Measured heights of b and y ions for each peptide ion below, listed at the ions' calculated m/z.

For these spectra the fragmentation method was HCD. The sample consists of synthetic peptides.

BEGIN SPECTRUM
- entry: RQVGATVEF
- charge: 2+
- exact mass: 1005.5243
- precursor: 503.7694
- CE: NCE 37
m/z|Relative intensity|Annotation
166.086|99|y(1)
221.132|3|b(4)^2
256.651|1|b(5)^2
285.167|5|b(2)
295.129|3|y(2)
307.174|4|b(6)^2
384.235|8|b(3)
441.257|12|b(4)
512.294|26|b(5)
613.342|100|b(6)
712.410|60|b(7)
841.453|49|b(8)
END SPECTRUM

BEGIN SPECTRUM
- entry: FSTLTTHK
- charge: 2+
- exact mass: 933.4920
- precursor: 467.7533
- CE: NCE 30
m/z|Relative intensity|Annotation
147.113|14|y(1)
235.108|37|b(2)
284.172|27|y(2)
300.179|2|y(5)^2
336.155|5|b(3)
350.703|22|y(6)^2
385.219|23|y(3)
394.219|15|y(7)^2
486.267|59|y(4)
599.351|46|y(5)
700.399|100|y(6)
787.431|84|y(7)
END SPECTRUM

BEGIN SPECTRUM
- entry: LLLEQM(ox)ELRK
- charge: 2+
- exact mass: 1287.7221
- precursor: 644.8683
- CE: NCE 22
m/z|Relative intensity|Annotation
147.113|9|y(1)
227.175|40|b(2)
303.214|13|y(2)
340.259|11|b(3)
410.721|4|y(6)^2
416.298|7|y(3)
469.302|11|b(4)
475.242|14|y(7)^2
531.784|100|y(8)^2
545.341|4|y(4)
571.816|18|b(9)^2
588.326|24|y(9)^2
692.376|12|y(5)
820.435|27|y(6)
873.439|5|b(7)
949.477|29|y(7)
986.523|5|b(8)
1062.561|34|y(8)
1142.624|9|b(9)
END SPECTRUM

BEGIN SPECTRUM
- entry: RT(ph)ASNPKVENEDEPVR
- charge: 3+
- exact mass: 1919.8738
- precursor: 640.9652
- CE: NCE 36
m/z|Relative intensity|Annotation
175.119|53|y(1)
338.122|10|b(2)
371.240|65|y(3)
467.729|6|b(8)^2
500.283|54|y(4)
532.250|8|b(9)^2
610.234|94|b(5)
615.310|27|y(5)
656.331|27|y(11)^2
744.352|23|y(6)
835.382|9|b(7)
858.395|57|y(7)
987.438|100|y(8)
1086.506|96|y(9)
1214.601|8|y(10)
END SPECTRUM

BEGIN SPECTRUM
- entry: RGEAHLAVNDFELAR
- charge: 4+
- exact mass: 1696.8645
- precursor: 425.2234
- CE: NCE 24
m/z|Relative intensity|Annotation
175.119|7|y(1)
180.124|1|y(3)^2
246.156|11|y(2)
276.138|3|b(5)^2
318.179|1|y(5)^2
332.680|9|b(6)^2
359.240|34|y(3)
368.198|27|b(7)^2
417.733|17|b(8)^2
474.754|17|b(9)^2
488.283|41|y(4)
532.268|100|b(10)^2
551.268|6|b(5)
605.802|4|b(11)^2
635.351|3|y(5)
664.353|5|b(6)
670.323|4|b(12)^2
735.390|3|b(7)
END SPECTRUM

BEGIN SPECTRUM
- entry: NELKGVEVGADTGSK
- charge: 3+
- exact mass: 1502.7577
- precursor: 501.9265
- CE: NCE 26
m/z|Relative intensity|Annotation
147.113|1|y(1)
234.145|1|y(2)
244.093|14|b(2)
289.643|2|y(6)^2
291.166|4|y(3)
318.153|6|y(7)^2
357.177|5|b(3)
367.688|12|y(8)^2
385.706|7|b(7)^2
392.214|13|y(4)
435.240|1|b(8)^2
463.751|1|b(9)^2
507.241|21|y(5)
542.293|1|b(5)
574.301|6|y(12)^2
578.278|16|y(6)
607.307|2|b(12)^2
630.843|27|y(13)^2
635.299|100|y(7)
641.362|8|b(6)
695.365|5|y(14)^2
734.368|22|y(8)
770.404|35|b(7)
863.411|4|y(9)
869.473|3|b(8)
926.494|1|b(9)
1019.500|5|y(11)
END SPECTRUM

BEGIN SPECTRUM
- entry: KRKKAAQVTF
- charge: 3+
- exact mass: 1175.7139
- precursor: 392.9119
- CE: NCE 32
m/z|Relative intensity|Annotation
166.086|100|y(1)
267.134|25|y(2)
285.203|3|b(2)
306.719|3|b(5)^2
342.237|9|b(6)^2
406.267|58|b(7)^2
413.298|4|b(3)
455.801|57|b(8)^2
506.325|25|b(9)^2
541.393|3|b(4)
612.430|2|b(5)
683.468|6|b(6)
811.526|9|b(7)
END SPECTRUM